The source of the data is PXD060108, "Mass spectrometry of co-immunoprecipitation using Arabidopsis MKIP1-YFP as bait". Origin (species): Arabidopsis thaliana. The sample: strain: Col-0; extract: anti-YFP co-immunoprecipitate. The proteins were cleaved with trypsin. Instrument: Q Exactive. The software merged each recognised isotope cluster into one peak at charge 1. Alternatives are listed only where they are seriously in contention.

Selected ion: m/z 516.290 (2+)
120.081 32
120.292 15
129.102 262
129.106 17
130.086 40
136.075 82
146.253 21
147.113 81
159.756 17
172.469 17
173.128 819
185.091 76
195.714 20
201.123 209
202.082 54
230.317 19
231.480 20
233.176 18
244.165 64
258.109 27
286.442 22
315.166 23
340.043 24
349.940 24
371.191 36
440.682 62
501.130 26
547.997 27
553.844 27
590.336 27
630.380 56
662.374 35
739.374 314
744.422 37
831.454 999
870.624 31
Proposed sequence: SLSNLQELK
Confidence: confident, 98%
Elemental formula: C44H78N12O16
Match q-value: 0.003
Residues whose order the peaks leave open: S1-L2, L5-L8
Identified fragments:
129.102  y1-18
130.086  y1-17
147.113  y1
173.128  a2
201.123  b2
202.082  SN internal
258.109  QE internal
315.166  LSN internal
371.191  LQE internal
630.380  y5
744.422  y6
831.454  y7